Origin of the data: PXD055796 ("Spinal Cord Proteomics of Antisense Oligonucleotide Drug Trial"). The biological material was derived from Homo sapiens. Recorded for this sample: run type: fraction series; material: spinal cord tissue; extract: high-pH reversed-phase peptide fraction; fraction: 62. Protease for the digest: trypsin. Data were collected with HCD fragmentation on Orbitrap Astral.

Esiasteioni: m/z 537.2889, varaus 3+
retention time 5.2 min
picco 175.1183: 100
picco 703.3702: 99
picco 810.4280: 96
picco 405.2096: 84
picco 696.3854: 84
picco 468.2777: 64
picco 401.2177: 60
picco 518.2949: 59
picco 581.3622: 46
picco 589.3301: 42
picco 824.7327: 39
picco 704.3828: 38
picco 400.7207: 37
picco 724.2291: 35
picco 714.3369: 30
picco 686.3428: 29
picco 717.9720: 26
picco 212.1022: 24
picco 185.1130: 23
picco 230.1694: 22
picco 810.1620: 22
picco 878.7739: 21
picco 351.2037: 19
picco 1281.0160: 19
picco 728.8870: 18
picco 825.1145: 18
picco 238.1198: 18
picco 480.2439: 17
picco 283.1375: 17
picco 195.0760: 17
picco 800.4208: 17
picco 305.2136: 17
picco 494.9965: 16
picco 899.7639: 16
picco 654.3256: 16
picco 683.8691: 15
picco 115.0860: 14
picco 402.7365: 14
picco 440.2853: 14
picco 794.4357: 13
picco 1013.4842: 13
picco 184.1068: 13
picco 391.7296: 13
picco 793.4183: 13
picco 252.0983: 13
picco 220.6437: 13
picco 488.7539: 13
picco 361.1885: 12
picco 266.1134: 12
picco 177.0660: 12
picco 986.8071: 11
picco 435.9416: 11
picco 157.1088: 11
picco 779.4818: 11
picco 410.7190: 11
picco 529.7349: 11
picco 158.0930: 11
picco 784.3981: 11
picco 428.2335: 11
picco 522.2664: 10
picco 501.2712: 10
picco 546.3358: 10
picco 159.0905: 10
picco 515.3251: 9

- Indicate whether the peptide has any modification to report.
  Yes. The peptide carries the following: a TMTpro tag on the N-terminus.

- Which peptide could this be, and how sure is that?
  1) (tmtpro)-YLDNPNALTER (confidence 99%)

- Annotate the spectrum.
  y1	175.12
y6	703.37
b4	810.43
y3	405.21
b3	696.39
b1	468.28
y4	518.29
b2	581.36
y5	589.33
y7++	400.72
y6-NH3	686.34
NP internal	212.10
PNA internal	283.14
y7	800.42
whole tag	305.21
a1	440.29
NP-CO internal	184.11
b4-NH3	793.42
y1-H2O	157.11
y1-NH3	158.09
y4-NH3	501.27